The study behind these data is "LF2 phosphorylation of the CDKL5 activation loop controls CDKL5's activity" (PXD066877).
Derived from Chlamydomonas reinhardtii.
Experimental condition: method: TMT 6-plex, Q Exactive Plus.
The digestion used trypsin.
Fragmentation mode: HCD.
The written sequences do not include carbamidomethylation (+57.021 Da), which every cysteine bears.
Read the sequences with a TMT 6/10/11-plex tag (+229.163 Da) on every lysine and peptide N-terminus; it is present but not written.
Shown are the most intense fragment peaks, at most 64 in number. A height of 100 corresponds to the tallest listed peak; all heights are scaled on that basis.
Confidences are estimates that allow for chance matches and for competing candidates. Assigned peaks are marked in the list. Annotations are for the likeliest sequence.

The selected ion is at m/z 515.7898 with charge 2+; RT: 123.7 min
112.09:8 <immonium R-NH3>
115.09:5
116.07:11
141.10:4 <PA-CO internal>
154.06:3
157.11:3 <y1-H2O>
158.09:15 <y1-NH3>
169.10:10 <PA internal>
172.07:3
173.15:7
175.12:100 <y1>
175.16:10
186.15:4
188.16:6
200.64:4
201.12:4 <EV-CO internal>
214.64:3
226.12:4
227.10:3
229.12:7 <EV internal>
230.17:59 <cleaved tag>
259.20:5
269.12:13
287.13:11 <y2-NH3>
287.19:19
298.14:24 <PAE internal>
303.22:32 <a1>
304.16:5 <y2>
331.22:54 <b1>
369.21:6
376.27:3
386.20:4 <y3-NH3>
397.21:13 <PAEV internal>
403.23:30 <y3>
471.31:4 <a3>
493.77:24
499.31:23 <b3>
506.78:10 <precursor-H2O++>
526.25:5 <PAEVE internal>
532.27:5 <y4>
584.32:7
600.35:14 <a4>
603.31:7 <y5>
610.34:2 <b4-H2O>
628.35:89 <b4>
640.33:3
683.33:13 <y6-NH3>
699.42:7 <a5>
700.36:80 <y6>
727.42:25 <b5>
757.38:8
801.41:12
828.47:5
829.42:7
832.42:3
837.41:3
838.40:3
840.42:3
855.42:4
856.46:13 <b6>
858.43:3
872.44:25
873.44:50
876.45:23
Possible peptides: {"TPAEVER": "99%"}
PTMs: only the fixed ones | Calculated monoisotopic mass: 1029.5658 Da | Mass error: -0.7 ppm | Cleavages seen: 6 of 6 | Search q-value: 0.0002 | Protein: Lebercilin domain-containing protein (CHLRE_14g612750v5, A0A2K3CXC7) | Protein's organism: Chlamydomonas reinhardtii | Residues the ladder does not order: none